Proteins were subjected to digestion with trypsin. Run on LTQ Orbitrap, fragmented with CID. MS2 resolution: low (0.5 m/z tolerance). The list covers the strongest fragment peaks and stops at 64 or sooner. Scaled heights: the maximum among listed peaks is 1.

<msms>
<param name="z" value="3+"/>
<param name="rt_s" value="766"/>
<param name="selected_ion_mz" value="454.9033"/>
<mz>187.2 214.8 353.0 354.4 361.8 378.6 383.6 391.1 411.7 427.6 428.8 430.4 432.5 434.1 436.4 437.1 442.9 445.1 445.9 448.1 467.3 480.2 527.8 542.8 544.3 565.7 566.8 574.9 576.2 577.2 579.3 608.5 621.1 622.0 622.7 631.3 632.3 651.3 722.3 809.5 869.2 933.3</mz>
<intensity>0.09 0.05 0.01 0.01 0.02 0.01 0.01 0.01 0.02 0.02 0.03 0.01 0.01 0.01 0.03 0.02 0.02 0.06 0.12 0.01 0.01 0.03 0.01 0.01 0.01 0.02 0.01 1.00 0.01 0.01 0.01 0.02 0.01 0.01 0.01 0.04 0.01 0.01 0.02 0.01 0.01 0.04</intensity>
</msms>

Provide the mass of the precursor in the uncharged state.
1361.688 Da, obtained as 3 × (m/z − 1.00728).

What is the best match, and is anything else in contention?
1) TLSKPEQDM(+15.99)LGK [99%]

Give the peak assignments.
187.2: a2 or y2-NH3; 574.9: y10 2+; 631.3: y11 2+; 933.3: y8

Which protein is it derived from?
Ribonucleoside-diphosphate reductase subunit beta (C8U37_12322, A0A2T5IBP8), residues 47 to 58.

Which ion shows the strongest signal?
m/z 574.9 = y10 2+; the last 10 residues (SKPEQDMLGK), charge 2+.